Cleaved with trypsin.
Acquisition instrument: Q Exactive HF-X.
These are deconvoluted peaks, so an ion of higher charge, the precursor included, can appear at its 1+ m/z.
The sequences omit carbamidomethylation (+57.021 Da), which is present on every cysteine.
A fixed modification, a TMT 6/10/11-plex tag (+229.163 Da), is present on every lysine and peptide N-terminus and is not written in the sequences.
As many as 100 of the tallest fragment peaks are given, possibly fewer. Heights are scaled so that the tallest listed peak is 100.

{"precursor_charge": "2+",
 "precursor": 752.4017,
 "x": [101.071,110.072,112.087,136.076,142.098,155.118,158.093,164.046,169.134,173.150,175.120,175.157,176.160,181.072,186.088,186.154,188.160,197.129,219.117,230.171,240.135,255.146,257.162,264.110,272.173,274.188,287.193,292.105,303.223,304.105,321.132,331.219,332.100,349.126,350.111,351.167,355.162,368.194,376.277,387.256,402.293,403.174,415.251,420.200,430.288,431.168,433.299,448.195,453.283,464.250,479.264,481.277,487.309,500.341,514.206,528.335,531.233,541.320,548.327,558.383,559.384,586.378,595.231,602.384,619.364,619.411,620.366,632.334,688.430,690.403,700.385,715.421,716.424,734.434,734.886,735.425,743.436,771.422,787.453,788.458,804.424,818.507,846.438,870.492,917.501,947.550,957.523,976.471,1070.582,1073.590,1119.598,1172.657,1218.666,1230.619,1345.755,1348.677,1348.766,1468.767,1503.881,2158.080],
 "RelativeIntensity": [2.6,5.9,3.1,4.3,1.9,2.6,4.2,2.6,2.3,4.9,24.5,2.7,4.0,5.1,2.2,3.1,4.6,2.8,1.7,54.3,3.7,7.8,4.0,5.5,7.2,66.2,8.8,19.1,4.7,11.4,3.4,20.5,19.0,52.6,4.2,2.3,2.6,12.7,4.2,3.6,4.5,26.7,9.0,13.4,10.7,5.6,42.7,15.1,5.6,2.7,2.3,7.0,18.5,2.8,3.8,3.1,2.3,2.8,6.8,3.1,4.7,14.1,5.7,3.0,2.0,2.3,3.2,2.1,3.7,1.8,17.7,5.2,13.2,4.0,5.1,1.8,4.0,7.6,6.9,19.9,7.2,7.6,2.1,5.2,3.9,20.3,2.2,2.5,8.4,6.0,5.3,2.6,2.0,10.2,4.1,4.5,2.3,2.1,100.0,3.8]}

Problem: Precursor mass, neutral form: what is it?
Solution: Result 1502.789 Da; calc: (m/z − 1.00728) × 2.

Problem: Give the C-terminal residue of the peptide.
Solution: Arginine, R.

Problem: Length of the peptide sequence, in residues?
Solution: Residues: 13.

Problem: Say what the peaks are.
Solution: imm. Q at 101.07 | imm. R-NH3 at 112.09 | y1-NH3 at 158.09 | y1 at 175.12 | intact tag at 230.17 | y2-NH3 at 257.16 | y2 at 274.19 | b1 at 287.19 | a2 at 387.26 | b2 at 415.25 | a3 at 500.34 | b3 at 528.34 | b5 at 700.39 | b6 at 771.42 | y8 at 804.42 | b7 at 870.49 | b8 at 957.52 | y10 at 976.47 | b11 at 1230.62

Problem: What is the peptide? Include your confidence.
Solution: GQLGDAVSGTDVR [0.99]

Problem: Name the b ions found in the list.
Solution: b1, b2, b3, b5, b6, b7, b8 and b11.

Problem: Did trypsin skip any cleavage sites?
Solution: No site was missed.

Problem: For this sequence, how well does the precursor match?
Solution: Error in ppm: -0.2 (calculated m/z 752.4019).